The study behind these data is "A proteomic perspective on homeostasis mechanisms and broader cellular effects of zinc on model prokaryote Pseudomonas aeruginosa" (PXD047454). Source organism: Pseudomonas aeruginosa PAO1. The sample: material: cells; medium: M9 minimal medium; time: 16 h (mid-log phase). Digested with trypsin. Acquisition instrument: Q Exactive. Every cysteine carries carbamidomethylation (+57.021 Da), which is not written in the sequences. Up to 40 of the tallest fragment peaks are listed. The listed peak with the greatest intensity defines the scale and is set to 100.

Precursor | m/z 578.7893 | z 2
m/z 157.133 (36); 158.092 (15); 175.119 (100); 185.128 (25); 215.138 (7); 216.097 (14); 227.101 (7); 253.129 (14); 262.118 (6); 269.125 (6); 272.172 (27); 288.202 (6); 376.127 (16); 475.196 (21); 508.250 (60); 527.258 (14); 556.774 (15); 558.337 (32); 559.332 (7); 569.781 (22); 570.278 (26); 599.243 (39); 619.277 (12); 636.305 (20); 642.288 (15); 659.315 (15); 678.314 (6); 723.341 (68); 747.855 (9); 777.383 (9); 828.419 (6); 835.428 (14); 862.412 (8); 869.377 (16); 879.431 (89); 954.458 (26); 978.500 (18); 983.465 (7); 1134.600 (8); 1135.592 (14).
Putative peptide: GGFTVDVNGIR + a sodium ion in place of a proton (+21.982 Da) (site open), speculative
Neutral mass: 1155.564 Da
Annotation: {"y1": 175.119, "y2": 288.202, "y5": 558.337, "b3": 262.118, "b6": 599.243, "b9": 869.377, "y1-NH3": 158.092, "y6-NH3": 678.314, "y7-NH3": 777.383, "precursor-H2O^2": 569.781, "precursor-NH3^2": 570.278}